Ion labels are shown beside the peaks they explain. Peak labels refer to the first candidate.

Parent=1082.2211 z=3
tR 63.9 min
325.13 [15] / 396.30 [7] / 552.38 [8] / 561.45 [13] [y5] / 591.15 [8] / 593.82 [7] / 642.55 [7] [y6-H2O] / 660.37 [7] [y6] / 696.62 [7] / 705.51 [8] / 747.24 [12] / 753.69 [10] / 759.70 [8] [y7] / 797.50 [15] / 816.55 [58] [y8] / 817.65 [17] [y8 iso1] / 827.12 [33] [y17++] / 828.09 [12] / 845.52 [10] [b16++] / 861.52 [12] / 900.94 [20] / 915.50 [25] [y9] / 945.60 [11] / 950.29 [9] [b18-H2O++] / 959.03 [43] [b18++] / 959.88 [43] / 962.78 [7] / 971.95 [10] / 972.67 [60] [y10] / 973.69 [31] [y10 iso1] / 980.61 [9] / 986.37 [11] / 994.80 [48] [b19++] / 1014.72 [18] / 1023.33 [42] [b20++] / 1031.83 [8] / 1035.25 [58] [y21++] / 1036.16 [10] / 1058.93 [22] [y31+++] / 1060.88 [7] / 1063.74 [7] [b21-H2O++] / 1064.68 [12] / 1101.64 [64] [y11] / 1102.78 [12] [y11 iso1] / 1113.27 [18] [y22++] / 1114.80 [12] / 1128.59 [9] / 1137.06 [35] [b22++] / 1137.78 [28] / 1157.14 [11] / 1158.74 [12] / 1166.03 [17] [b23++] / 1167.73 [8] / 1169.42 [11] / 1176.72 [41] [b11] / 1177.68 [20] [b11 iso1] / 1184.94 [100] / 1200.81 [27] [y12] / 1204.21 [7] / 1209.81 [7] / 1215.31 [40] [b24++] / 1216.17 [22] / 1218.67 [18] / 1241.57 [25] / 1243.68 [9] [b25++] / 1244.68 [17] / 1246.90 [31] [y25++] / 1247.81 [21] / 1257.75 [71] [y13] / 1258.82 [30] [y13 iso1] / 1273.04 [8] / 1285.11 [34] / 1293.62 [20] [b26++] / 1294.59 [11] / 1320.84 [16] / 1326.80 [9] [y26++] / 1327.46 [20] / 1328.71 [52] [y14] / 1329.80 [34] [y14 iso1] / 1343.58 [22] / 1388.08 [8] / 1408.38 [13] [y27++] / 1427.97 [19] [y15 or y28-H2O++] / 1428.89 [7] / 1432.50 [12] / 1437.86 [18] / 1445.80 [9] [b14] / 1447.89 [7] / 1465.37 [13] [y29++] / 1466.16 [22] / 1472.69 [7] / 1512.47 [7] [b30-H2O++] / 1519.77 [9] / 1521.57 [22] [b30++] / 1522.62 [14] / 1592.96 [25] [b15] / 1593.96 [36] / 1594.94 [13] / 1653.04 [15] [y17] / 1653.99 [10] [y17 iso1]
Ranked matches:
  AMIGGYC[Carbamidomethyl]GPLRPTAFPQVAGVEGVGVVEEVGK, very high, 99%
PTMs: carbamidomethylation on C7
Calculated mass: 3243.6420 Da
Bonds covered: 21 of 31
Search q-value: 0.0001
From protein: Oxidoreductase, putative (Tb09.160.5260, Q38EM5)
Location: 64-95
Protein's organism: Trypanosoma brucei
Observed mass: 3243.641 Da
Order not shown by the fragments: M2-I3, G8-L10, P12-A14, Q17-V18, E28-V30, G31-K32

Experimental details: The sample under study is from Trypanosoma brucei brucei TREU927. Reduction (TCEP), alkylation (iodoacetamide), Lys-C and trypsin digestion, Sep-Pak tC18 cleanup; LC-MS/MS on LTQ Orbitrap Elite, 120,000 resolution MS1, ion trap fragmentation. The proteins underwent trypsin digestion. What were the spectra measured on? LTQ Orbitrap Elite. Expect fragment mass errors of up to 0.5 m/z.